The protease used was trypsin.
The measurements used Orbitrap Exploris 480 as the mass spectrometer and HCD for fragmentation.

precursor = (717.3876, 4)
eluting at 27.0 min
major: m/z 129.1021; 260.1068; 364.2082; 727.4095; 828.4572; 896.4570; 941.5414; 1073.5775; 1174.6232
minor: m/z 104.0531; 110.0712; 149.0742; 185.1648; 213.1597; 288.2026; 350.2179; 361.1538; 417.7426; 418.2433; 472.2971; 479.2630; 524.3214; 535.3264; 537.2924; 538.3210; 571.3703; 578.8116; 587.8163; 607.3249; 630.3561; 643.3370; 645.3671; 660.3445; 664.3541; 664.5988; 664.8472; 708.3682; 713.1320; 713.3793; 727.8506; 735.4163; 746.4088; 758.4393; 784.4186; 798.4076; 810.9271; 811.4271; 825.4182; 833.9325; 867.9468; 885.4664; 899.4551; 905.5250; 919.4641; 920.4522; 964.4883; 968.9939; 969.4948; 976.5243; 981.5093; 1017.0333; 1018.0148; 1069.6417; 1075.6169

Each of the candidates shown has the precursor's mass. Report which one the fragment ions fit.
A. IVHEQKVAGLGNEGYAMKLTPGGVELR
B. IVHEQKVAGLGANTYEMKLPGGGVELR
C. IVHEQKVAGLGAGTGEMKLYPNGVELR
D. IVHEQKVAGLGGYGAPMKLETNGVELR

A, that is, IVHEQKVAGLGNEGYAMKLTPGGVELR. The number of matched b and y ions is 28 for A, 18 for B, 16 for C and 16 for D.

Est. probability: 99%
Peaks accounted for:
* 288.2026 = y2 +LR
* 630.3561 = y6
* 727.4095 = y7 +P
* 364.2082 = y7++
* 828.4572 = y8 +T
* 941.5414 = y9 +L
* 1069.6417 = y10 +K
* 535.3264 = y10++
* 746.4088 = y14++
* 810.9271 = y15++ +E
* 867.9468 = y16++ +N
* 896.4570 = y17++ +G
* 981.5093 = y19++ +GL
* 1017.0333 = y20++ +A
* 885.4664 = y25+++
* 664.3541 = y25++++
* 213.1597 = b2 +IV
* 350.2179 = b3 +H
* 479.2630 = b4 +E
* 607.3249 = b5 +Q
* 735.4163 = b6 +K
* 417.7426 = b7++ +V
* 905.5250 = b8 +A
* 1075.6169 = b10 +GL
* 538.3210 = b10++
* 798.4076 = b15++
* 833.9325 = b16++ +A
* 899.4551 = b17++ +M
* 784.4186 = b23+++
* 811.4271 = y8-NH3
* 708.3682 = b14-NH3++
* 825.4182 = b16-NH3++
* 185.1648 = a2
* 713.1320 = prec-NH3++++
* 104.0531 = immonium M
* 110.0712 = immonium H
* 664.5988 = y25++++ 13C
* 664.8472 = y25++++ 13C2
* 713.3793 = prec-NH3++++ 13C